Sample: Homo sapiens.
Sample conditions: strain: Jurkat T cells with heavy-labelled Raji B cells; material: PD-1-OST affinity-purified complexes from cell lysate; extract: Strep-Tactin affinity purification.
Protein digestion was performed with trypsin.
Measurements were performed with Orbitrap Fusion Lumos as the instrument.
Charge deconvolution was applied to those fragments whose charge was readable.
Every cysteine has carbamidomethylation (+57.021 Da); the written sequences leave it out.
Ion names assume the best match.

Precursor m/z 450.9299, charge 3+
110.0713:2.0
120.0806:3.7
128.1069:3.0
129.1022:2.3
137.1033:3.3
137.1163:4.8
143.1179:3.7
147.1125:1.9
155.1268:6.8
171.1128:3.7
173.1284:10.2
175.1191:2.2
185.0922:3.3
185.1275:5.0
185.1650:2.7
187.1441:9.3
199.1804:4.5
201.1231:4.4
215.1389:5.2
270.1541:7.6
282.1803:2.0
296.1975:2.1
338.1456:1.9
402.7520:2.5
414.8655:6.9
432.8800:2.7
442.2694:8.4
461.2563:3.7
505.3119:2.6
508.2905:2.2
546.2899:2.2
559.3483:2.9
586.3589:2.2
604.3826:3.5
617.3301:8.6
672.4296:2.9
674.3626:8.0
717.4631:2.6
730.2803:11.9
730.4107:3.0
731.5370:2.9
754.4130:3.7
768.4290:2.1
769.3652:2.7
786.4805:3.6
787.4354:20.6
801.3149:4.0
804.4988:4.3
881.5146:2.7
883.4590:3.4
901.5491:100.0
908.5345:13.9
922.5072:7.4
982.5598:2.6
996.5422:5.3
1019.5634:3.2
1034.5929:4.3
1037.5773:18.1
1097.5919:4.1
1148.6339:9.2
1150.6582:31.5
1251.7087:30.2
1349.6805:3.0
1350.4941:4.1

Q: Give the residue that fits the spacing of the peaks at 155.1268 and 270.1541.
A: The spacing of 115.0273 matches aspartate (D), whose residue mass is 115.0269.

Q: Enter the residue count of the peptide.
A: The peptide has 11 residues.

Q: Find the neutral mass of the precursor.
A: Using (m/z − 1.00728) × 3, the mass is 1349.768 Da.

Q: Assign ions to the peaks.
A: 155.1268: y(1), 270.1541: y(2), 908.5345: y(7), 1037.5773: y(8), 1150.6582: y(9), 1251.7087: y(10), 201.1231: b(2), 137.1163: y(1)-H2O, 1019.5634: y(8)-H2O, 296.1975: b(3)-H2O, 754.4130: b(6)-H2O, 173.1284: a(2)

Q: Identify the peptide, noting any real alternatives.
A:
1. VTLEYR(+10.01)PVIDK(+8.01) (99%)